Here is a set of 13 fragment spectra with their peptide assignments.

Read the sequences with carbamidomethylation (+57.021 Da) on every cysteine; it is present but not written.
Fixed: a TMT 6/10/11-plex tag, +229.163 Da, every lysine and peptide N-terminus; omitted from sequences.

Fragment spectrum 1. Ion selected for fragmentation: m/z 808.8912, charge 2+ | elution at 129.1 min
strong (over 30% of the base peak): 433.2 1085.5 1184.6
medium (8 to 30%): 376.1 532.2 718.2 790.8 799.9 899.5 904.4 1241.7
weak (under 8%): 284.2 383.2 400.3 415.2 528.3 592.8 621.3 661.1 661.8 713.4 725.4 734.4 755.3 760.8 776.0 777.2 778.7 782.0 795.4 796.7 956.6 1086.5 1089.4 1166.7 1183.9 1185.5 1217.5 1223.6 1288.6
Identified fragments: 376.1 [y3], 433.2 [y4], 532.2 [y5], 718.2 [y7], 904.4 [y9], 1089.4 [y11], 1217.5 [y12], 1288.6 [y13], 400.3 [b2], 528.3 [b3], 713.4 [b5], 899.5 [b7], 956.6 [b8], 1085.5 [b9], 1184.6 [b10], 1241.7 [b11], 415.2 [y4-H2O], 383.2 [b2-NH3], 1166.7 [b10-H2O], 1223.6 [b11-H2O], 799.9 [parent-H2O++], 1086.5 [b9 isotope], 1185.5 [b10 isotope]
Proposed peptide: VAQGQGEGEVGPEM (99%)
Intensity explained: 86% | From protein: NADH dehydrogenase [ubiquinone] 1 beta subcomplex subunit 7 (Ndufb7, D3ZLT1) | Protein's organism: Rattus norvegicus

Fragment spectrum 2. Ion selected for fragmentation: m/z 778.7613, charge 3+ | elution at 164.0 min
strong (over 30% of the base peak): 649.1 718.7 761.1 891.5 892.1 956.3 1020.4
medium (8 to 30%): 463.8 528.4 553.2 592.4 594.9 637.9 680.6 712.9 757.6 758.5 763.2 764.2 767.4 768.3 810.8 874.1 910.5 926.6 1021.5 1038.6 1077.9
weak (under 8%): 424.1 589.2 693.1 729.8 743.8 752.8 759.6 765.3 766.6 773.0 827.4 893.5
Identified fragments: 424.1 [y3], 553.2 [y4], 910.5 [y5], 1038.6 [y6], 827.4 [b5], 926.6 [b6], 528.4 [b7++], 592.4 [b8++], 649.1 [b9++], 712.9 [b10++], 891.5 [b11++], 956.3 [b12++], 1020.4 [b13++], 893.5 [y5-NH3], 874.1 [y12-H2O++], 773.0 [parent-H2O+++]
Proposed peptide: QLVEQVEQIQKEQNY (99%)
Intensity explained: 47% | From protein: Transmembrane emp24 domain-containing protein 9 (Tmed9, Q5I0E7) | Protein's organism: Rattus norvegicus

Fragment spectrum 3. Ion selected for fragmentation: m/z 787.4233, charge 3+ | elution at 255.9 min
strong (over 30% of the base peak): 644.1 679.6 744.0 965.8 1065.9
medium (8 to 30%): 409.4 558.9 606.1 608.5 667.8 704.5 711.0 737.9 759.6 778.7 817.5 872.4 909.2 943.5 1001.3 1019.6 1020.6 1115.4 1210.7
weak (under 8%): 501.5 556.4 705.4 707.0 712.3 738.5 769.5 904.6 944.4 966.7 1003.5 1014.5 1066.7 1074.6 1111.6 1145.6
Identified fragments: 1003.5 [y9], 1074.6 [y10], 1145.6 [y11], 704.5 [b4], 817.5 [b5], 409.4 [b5++], 904.6 [b6], 1019.6 [b7], 558.9 [b8++], 608.5 [b9++], 644.1 [b10++], 679.6 [b11++], 759.6 [b12++], 909.2 [b15++], 965.8 [b16++], 1001.3 [b17++], 1065.9 [b18++], 1115.4 [b19++], 705.4 [b4 isotope], 1020.6 [b7 isotope]
Proposed peptide: FDVLLSDPVAACGELIAEVL (90%)
Intensity explained: 59%

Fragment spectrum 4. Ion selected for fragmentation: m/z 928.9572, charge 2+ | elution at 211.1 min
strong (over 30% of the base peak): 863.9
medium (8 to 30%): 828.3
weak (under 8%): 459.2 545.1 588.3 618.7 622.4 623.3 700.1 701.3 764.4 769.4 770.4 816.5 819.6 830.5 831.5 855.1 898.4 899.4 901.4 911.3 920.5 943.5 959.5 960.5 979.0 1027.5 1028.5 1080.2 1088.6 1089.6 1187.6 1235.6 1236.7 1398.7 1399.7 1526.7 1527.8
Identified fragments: 459.2 [y4], 622.4 [y5], 769.4 [y6], 830.5 [b5], 959.5 [b6], 1088.6 [b7], 1235.6 [b8], 1398.7 [b9], 1526.7 [b10], 770.4 [y6 isotope], 831.5 [b5 isotope]
Proposed peptide: ETQLEEEFYQQAL (90%)
Intensity explained: 14% | From protein: Serine--tRNA ligase, mitochondrial (Sars2, D3ZM09) | Protein's organism: Rattus norvegicus

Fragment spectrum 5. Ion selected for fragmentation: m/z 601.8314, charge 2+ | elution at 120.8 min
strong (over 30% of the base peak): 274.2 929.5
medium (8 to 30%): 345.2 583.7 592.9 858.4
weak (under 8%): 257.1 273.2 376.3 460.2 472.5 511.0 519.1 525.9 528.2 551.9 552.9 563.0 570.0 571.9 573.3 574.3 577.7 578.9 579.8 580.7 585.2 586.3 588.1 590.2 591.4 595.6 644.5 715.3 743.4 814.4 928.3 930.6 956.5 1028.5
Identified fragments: 274.2 [y2], 743.4 [y7], 858.4 [y8], 345.2 [b1], 460.2 [b2], 573.3 [b3], 715.3 [b5], 814.4 [b6], 929.5 [b7], 1028.5 [b8], 257.1 [y2-NH3], 592.9 [parent-H2O++], 930.6 [b7 isotope]
Proposed peptide: N(+0.98)DLAAVDVR (99%)
Intensity explained: 74%

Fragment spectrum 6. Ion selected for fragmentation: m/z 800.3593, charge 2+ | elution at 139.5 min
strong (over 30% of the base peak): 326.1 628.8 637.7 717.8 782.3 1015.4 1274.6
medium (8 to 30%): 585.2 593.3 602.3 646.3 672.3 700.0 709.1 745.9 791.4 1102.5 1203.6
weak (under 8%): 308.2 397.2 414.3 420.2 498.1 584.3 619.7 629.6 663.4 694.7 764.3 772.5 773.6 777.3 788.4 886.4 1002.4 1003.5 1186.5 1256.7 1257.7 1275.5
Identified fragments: 326.1 [y2], 397.2 [y3], 498.1 [y4], 585.2 [y5], 414.3 [b2], 772.5 [b5], 886.4 [b6], 1015.4 [b7], 1102.5 [b8], 1203.6 [b9], 1274.6 [b10], 308.2 [y2-H2O], 1256.7 [b10-H2O], 1257.7 [b10-NH3], 791.4 [parent-H2O++], 773.6 [b5 isotope], 1275.5 [b10 isotope]
Proposed peptide: AIDENNESTACF (99%)
Intensity explained: 47%

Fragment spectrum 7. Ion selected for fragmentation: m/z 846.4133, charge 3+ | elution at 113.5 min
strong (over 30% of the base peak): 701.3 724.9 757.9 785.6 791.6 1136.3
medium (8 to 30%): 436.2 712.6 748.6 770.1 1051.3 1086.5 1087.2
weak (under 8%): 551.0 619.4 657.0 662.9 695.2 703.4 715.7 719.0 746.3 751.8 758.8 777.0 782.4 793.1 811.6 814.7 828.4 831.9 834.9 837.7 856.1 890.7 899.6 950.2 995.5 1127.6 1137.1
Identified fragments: 551.0 [b7++], 619.4 [b8++], 712.6 [b10++], 770.1 [b11++], 856.1 [b13++], 899.6 [b14++], 950.2 [b15++], 1051.3 [b17++], 701.3 [b17+++], 1086.5 [b18++], 724.9 [b18+++], 1136.3 [b19++], 757.9 [b19+++], 791.6 [b20+++]
Proposed peptide: SRQELEQHSVDTASTSDAVTF (99%)
Intensity explained: 72%

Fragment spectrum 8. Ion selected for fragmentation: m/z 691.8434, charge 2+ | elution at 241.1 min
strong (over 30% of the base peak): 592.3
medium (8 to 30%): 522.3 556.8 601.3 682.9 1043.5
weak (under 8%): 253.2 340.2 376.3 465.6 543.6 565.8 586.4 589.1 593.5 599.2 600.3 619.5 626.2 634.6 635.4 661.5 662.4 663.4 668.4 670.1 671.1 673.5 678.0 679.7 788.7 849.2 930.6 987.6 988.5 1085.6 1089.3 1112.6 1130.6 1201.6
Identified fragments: 253.2 [y2], 340.2 [y3], 668.4 [b3], 930.6 [b5], 1043.5 [b6], 1130.6 [b7], 1201.6 [b8], 1112.6 [b7-H2O], 682.9 [parent-H2O++]
Proposed peptide: QYFDFLSAY (90%)
Intensity explained: 17% | From protein: Ornithine aminotransferase, mitochondrial (Oat, P04182) | Protein's organism: Rattus norvegicus

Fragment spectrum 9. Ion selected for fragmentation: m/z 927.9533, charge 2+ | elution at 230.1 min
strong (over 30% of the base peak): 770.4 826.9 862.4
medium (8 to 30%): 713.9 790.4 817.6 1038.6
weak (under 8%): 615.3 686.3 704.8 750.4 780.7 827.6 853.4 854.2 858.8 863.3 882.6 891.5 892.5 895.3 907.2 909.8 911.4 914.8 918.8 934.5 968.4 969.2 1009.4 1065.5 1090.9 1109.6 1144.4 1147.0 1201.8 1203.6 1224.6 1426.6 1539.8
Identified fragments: 817.6 [y8], 1065.5 [y10], 790.4 [b5], 891.5 [b6], 1038.6 [b7], 1109.6 [b8], 1224.6 [b9], 1426.6 [b11], 1539.8 [b12], 892.5 [b6 isotope]
Proposed peptide: ADCTITM(+15.99)ADSDLLAL (90%)
Intensity explained: 16%

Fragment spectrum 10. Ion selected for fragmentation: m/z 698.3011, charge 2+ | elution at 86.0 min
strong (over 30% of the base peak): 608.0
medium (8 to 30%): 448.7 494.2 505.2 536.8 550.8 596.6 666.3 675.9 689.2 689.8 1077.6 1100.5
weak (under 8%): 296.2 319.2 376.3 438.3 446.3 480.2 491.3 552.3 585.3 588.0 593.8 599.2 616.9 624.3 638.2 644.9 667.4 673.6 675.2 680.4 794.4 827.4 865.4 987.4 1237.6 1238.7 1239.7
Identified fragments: 296.2 [y2], 438.3 [b2], 827.4 [b5], 987.4 [b6], 494.2 [b6++], 1100.5 [b7], 550.8 [b7++], 608.0 [b8++], 689.2 [parent-H2O++]
Proposed peptide: AHNDCCINY (99%)
Intensity explained: 49%

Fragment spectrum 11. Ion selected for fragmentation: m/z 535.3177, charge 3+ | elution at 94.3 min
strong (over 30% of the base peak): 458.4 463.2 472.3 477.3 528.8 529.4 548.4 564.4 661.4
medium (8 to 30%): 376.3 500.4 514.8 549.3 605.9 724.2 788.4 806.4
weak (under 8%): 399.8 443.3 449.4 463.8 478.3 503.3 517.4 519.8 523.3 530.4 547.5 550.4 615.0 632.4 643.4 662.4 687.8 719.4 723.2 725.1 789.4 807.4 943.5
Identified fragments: 376.3 [y1], 477.3 [y2], 548.4 [y3], 661.4 [y4], 399.8 [y5++], 443.3 [y6++], 632.4 [b4], 719.4 [b5], 806.4 [b6], 943.5 [b7], 472.3 [b7++], 528.8 [b8++], 564.4 [b9++], 615.0 [b10++], 643.4 [y4-H2O], 788.4 [b6-H2O], 463.2 [b7-H2O++], 519.8 [b8-H2O++], 605.9 [b10-H2O++], 478.3 [y2 isotope], 549.3 [y3 isotope], 662.4 [y4 isotope], 789.4 [b6-H2O isotope], 807.4 [b6 isotope]
Proposed peptide: TSTISSHLATK (99%)
Intensity explained: 73% | From protein: Dihydropteridine reductase (Qdpr, P11348) | Protein's organism: Rattus norvegicus

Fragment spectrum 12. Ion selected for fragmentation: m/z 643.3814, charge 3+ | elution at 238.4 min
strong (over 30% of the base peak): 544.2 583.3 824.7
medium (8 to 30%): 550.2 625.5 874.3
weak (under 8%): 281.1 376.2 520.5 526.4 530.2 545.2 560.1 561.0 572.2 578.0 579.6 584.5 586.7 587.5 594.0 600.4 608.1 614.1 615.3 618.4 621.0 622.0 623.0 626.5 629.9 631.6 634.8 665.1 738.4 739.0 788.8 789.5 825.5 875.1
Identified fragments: 600.4 [y5], 560.1 [b6++], 665.1 [b8++], 738.4 [b9++], 824.7 [b11++], 874.3 [b12++], 583.3 [y5-NH3 or b12+++]
Proposed peptide: GLVDKFPLFTAVY (99%)
Intensity explained: 51% | From protein: Glycerol-3-phosphate dehydrogenase [NAD(+)], cytoplasmic (Gpd1, O35077) | Protein's organism: Rattus norvegicus

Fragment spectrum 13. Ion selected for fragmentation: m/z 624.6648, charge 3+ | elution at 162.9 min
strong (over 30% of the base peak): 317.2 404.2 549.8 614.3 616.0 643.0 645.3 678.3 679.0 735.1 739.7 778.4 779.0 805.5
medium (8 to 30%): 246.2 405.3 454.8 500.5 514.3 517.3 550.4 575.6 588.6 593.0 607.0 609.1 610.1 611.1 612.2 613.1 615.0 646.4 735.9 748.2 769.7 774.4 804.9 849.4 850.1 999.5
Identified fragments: 246.2 [y2], 317.2 [y3], 404.2 [y4], 517.3 [y5], 645.3 [y7], 774.4 [y8], 514.3 [b3], 999.5 [b7], 549.8 [b8++], 614.3 [b9++], 643.0 [b10++], 678.3 [b11++], 735.1 [b12++], 778.4 [b13++], 849.4 [b15++], 804.9 [b14-H2O++], 405.3 [y4 isotope], 646.4 [y7 isotope]
Proposed peptide: VGQPECVVEGALSAAR (99%)
Intensity explained: 54% | From protein: Formimidoyltransferase-cyclodeaminase (Ftcd, O88618) | Protein's organism: Rattus norvegicus

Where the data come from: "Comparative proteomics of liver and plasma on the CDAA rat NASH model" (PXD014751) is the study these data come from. Material from Rattus norvegicus was analysed. Experimental condition: strain: Han Wistar (RjHan:WI); time: 12 weeks on diet; diet: CDAA and CSAA animals mixed in one TMT plex. The proteins underwent trypsin digestion. The peptide ions were fragmented by CID; the mass spectrometer was Orbitrap Fusion Lumos. Fragments were measured at unit resolution, so match them within 0.5 m/z.